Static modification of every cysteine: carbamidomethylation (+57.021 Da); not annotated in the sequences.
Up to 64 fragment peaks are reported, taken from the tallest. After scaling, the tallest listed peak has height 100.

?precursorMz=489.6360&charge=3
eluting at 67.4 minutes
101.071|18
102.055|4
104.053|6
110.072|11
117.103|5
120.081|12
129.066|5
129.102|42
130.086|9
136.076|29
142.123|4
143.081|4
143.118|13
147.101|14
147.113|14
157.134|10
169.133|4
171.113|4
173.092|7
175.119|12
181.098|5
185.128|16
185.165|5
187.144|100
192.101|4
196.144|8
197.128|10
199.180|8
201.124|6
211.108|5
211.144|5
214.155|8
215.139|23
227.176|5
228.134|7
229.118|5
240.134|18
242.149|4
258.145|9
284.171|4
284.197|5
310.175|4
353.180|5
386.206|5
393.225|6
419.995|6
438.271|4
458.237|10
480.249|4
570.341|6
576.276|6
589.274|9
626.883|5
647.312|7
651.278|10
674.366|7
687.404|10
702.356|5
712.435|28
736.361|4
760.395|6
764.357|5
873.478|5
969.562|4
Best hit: TILAVEKPLVQQK (highly likely, 90%)
PTMs: none | Chemical formula: C67H119N17O19 | Theoretical neutral mass: 1465.8868 Da | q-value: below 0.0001 | Precursor neutral mass: 1465.886 Da
Peak assignments: 187.144 (a2) | 129.102 (y1-H2O) | 712.435 (y6) | 215.139 (b2) | 101.071 (Q immonium) | 147.113 (y1) | 197.128 (b2-H2O) | 258.145 (y2-NH3) | 130.086 (y1-NH3) | 570.341 (y10^2+) | 626.883 (y11^2+) | 386.206 (y3-NH3) | 284.197 (internal LAV) | 969.562 (y8) | 438.271 (internal PLVQ) | 102.055 (E immonium)

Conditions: Sample source (organism): Chlamydomonas reinhardtii. Experimental condition: strain: 21gr (CC-1690, mt+); genotype: wild type; material: cilia. The protein sample was treated with trypsin for digestion. Spectra were acquired by HCD fragmentation; the instrument was Q Exactive HF.